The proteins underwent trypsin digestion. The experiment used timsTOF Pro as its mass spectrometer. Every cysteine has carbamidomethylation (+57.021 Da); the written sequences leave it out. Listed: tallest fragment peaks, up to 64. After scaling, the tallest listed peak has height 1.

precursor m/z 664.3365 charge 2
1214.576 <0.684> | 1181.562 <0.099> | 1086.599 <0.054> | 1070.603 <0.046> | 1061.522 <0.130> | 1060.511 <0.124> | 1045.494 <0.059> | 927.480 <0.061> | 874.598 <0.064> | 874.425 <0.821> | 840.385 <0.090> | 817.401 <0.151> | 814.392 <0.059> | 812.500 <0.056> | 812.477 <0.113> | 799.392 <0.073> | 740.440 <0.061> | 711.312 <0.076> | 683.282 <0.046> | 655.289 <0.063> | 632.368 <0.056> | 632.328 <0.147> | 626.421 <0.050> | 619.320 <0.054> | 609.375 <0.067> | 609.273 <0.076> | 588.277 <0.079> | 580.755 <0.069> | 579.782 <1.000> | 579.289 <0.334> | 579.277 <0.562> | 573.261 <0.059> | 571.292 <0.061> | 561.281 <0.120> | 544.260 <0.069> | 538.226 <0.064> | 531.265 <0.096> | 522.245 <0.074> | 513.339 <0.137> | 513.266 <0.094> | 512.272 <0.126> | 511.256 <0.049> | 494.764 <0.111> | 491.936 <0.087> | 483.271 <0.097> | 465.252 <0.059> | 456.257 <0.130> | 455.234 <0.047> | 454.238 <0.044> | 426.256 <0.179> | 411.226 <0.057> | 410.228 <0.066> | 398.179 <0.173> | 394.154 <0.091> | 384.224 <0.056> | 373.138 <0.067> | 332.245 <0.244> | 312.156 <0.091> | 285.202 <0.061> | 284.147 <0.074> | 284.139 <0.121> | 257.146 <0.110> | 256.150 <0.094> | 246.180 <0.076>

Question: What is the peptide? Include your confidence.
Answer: LGPWGGQADDALK
ID confidence: very strong, 99%
Alternative assignments: -

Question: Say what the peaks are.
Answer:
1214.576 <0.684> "y12" | 1181.562 <0.099> "b12" | 1086.599 <0.054> "?" | 1070.603 <0.046> "?" | 1061.522 <0.130> "y10 iso1" | 1060.511 <0.124> "y10" | 1045.494 <0.059> "?" | 927.480 <0.061> "?" | 874.598 <0.064> "?" | 874.425 <0.821> "y9" | 840.385 <0.090> "?" | 817.401 <0.151> "y8" | 814.392 <0.059> "?" | 812.500 <0.056> "?" | 812.477 <0.113> "?" | 799.392 <0.073> "y8-H2O" | 740.440 <0.061> "?" | 711.312 <0.076> "?" | 683.282 <0.046> "?" | 655.289 <0.063> "?" | 632.368 <0.056> "?" | 632.328 <0.147> "y6" | 626.421 <0.050> "?" | 619.320 <0.054> "?" | 609.375 <0.067> "?" | 609.273 <0.076> "?" | 588.277 <0.079> "?" | 580.755 <0.069> "?" | 579.782 <1.000> "?" | 579.289 <0.334> "y11^2" | 579.277 <0.562> "?" | 573.261 <0.059> "?" | 571.292 <0.061> "?" | 561.281 <0.120> "y5" | 544.260 <0.069> "y5-NH3" | 538.226 <0.064> "?" | 531.265 <0.096> "?" | 522.245 <0.074> "y10-NH3^2" | 513.339 <0.137> "?" | 513.266 <0.094> "?" | 512.272 <0.126> "?" | 511.256 <0.049> "?" | 494.764 <0.111> "?" | 491.936 <0.087> "?" | 483.271 <0.097> "?" | 465.252 <0.059> "?" | 456.257 <0.130> "?" | 455.234 <0.047> "?" | 454.238 <0.044> "b4" | 426.256 <0.179> "?" | 411.226 <0.057> "?" | 410.228 <0.066> "?" | 398.179 <0.173> "GPWG internal" | 394.154 <0.091> "?" | 384.224 <0.056> "?" | 373.138 <0.067> "ADDA internal" | 332.245 <0.244> "?" | 312.156 <0.091> "?" | 285.202 <0.061> "?" | 284.147 <0.074> "?" | 284.139 <0.121> "?" | 257.146 <0.110> "?" | 256.150 <0.094> "?" | 246.180 <0.076> "?"